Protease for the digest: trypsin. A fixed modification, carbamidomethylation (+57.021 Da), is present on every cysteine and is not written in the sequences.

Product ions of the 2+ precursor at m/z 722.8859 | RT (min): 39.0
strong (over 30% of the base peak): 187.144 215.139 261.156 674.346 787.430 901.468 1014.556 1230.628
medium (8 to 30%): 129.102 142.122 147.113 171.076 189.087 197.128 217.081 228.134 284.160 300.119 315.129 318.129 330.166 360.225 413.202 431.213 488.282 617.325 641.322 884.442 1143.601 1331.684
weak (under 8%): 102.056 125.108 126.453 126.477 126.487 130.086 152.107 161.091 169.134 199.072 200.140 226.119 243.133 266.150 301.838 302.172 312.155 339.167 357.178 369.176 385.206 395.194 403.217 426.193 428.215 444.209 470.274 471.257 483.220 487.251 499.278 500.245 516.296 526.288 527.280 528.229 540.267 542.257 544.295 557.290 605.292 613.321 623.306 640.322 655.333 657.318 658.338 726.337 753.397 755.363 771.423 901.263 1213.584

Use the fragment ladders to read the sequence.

The precursor ion at m/z 722.8859 carries charge 2+, so its neutral mass is 1443.757 Da.

y series, read from the C-terminus, starting from water plus a proton (19.018):
y1 147.113: +128.095 = K
y2 261.156: +114.043 = N
y3 360.225: +99.069 = V
y4 488.282: +128.057 = Q
y5 617.325: +129.043 = E
y6 674.346: +57.021 = G
y7 787.430: +113.084 = L/I
y8 901.468: +114.038 = N
y9 1014.556: +113.088 = L/I
y10 1143.601: +129.045 = E
y11 1230.628: +87.027 = S
y12 1331.684: +101.056 = T
MH+ exceeds the last y ion by 113.08, corresponding to L/I

In the b series, reading runs from the N-terminus and begins at a proton (1.007):
b2 215.139: +214.132 = a mass that would fit L/I + T
b3 302.172: +87.033 = S
b4 431.213: +129.041 = E
b5 544.295: +113.082 = L/I
b6 658.338: +114.043 = N
b7 771.423: +113.085 = L/I

For the matched peptide, ITSELNLGEQVNK, the calculated mass is 1443.757 Da. The steps do not tell L from I, so the letters chosen there are not shown by the ladders.

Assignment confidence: very high, 99%
Ions assigned: 147.113 -> y1 | 261.156 -> y2 | 360.225 -> y3 | 488.282 -> y4 | 617.325 -> y5 | 674.346 -> y6 | 787.430 -> y7 | 901.468 -> y8 | 1014.556 -> y9 | 1143.601 -> y10 | 1230.628 -> y11 | 1331.684 -> y12 | 215.139 -> b2 | 302.172 -> b3 | 431.213 -> b4 | 544.295 -> b5 | 658.338 -> b6 | 771.423 -> b7 | 129.102 -> y1-18 | 130.086 -> y1-17 | 470.274 -> y4-18 | 471.257 -> y4-17 | 657.318 -> y6-17 | 884.442 -> y8-17 | 197.128 -> b2-18 | 284.160 -> b3-18 | 413.202 -> b4-18 | 526.288 -> b5-18 | 187.144 -> a2 | 403.217 -> a4 | 161.091 -> int(TS-28) | 171.076 -> int(TS-18) | 189.087 -> int(TS) | 199.072 -> int(SE-18) | 200.140 -> int(LN-28) | 217.081 -> int(SE) | 228.134 -> int(LN) | 243.133 -> int(EL) | 300.119 -> int(TSE-18) | 312.155 -> int(SEL-18) | 315.129 -> int(GEQ) | 318.129 -> int(TSE) | 330.166 -> int(SEL) | 339.167 -> int(ELN-18) | 357.178 -> int(ELN) | 428.215 -> int(LGEQ) | 444.209 -> int(SELN) | 102.056 -> imm E